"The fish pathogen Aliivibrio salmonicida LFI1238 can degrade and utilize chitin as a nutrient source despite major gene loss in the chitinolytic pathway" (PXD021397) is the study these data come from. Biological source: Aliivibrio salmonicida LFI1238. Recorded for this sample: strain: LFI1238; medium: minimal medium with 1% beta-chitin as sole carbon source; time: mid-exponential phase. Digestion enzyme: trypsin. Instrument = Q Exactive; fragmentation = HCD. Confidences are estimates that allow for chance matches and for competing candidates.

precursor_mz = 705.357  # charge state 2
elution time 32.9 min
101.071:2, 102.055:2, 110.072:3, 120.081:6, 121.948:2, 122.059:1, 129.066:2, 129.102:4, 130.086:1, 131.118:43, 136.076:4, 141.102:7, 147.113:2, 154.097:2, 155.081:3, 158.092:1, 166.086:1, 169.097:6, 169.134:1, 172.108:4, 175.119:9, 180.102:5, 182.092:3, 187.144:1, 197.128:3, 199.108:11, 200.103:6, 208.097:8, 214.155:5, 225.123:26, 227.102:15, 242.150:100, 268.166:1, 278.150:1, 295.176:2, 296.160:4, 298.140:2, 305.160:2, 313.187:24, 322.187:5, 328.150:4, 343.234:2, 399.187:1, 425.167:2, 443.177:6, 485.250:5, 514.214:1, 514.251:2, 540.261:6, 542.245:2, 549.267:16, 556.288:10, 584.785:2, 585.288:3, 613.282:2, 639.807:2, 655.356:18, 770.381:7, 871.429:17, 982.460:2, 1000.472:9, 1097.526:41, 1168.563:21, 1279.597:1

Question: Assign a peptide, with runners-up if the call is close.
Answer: LQAPETDVAYFR
Confidence: almost certain, 99%

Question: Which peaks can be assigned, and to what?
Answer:
imm(Q): 101.071
imm(E): 102.055
imm(F): 120.081
imm(Y): 136.076
int AP-CO: 141.102
y_1-NH3: 158.092
int AP: 169.097
int QA-CO: 172.108
y_1: 175.119
int PE-CO: 199.108
int QA: 200.103
a_2: 214.155
b_2-NH3: 225.123
int PE: 227.102
b_2: 242.150
b_3-H2O: 295.176
b_3-NH3: 296.160
int APE: 298.140
y_2-NH3: 305.160
b_3: 313.187
y_2: 322.187
int PET: 328.150
int APET: 399.187
int PETD: 443.177
y_3: 485.250
y_9-H2O++: 540.261
int PETDV: 542.245
y_9++: 549.267
y_4: 556.288
y_10++: 584.785
y_10++ isotope: 585.288
int PETDVA: 613.282
y_11-H2O++: 639.807
y_5: 655.356
y_6: 770.381
y_7: 871.429
y_8-H2O: 982.460
y_8: 1000.472
y_9: 1097.526
y_10: 1168.563
y_11-NH3: 1279.597

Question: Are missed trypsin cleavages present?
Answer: The peptide contains none.

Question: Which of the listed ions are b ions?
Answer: b2 and b3.

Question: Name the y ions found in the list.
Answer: y1, y2, y3, y4, y5, y6, y7, y8, y9 and y10.